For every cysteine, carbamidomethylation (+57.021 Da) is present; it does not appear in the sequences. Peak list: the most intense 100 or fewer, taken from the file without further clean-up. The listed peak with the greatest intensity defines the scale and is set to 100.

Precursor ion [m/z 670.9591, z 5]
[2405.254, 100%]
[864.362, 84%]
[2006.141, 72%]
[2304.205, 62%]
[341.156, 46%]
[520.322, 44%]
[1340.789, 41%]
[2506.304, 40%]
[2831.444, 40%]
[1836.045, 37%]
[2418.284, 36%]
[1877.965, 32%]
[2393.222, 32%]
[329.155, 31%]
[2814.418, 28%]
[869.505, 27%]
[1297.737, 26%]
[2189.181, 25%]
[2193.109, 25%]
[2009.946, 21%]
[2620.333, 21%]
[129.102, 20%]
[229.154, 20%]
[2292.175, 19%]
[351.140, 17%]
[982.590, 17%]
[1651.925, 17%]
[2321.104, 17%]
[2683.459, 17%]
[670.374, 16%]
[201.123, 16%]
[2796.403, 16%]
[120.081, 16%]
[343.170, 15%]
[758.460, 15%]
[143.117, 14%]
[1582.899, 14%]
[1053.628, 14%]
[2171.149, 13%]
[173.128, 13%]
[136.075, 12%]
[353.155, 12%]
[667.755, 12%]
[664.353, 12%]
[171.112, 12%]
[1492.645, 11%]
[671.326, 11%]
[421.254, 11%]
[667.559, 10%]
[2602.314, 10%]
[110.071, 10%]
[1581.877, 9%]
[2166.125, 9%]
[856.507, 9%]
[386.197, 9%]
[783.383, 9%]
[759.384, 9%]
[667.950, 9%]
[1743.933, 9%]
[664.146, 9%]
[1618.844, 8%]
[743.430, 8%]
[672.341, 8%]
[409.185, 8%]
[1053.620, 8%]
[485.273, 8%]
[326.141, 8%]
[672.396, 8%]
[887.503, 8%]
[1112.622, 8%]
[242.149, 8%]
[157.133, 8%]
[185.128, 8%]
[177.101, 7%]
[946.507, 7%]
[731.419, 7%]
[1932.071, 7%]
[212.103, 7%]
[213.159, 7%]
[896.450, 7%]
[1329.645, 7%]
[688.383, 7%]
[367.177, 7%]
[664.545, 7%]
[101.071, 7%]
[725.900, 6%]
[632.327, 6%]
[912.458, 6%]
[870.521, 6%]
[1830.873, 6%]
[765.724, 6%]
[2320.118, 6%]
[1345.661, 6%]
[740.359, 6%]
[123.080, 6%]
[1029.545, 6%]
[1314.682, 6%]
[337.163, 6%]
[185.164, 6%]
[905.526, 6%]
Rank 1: HGLLVPNNTTDQELQHIRNSLPDSVQIRR (prob. 90%)
Modifications: none
Formula: C142H236N48O46
Calculated monoisotopic mass: 3349.7603 Da
Bonds covered: 9 of 28
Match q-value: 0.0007
Protein: Eukaryotic translation initiation factor 6 (Eif6, O55135)
Residues whose order the peaks leave open: H1-L4, P6-N7, Q12-E13, L14-D23, S24-R29
Annotated peaks:
imm(Q): 101.071
imm(H): 110.071
b4+: 421.254
b5+: 520.322
b7+: 731.419
y6+: 758.460
b9+: 946.507
b10-H2O+: 1029.545
y16+: 1932.071
y18+: 2189.181
y19+: 2304.205
y20+: 2405.254
y21+: 2506.304
y22-H2O+: 2602.314
y22+: 2620.333
y24-NH3+: 2814.418
y24+: 2831.444

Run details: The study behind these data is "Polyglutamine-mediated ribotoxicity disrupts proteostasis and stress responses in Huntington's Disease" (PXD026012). Species in the dataset: Homo sapiens and Mus musculus. Polysome or detergent-resistant aggregate proteins precipitated with methanol-chloroform, reduced, alkylated and trypsin digested in urea. Peptides were separated by nanoLC on a C18 EASY-Spray column and analysed by data-dependent MS/MS on a Q Exactive Plus or Orbitrap Elite. Sample details: method: HCD, Orbitrap MS/MS peak list (MaxQuant). For digestion, trypsin was used. The peak lists were processed by MaxQuant, which moves fragments of known charge to their 1+ m/z.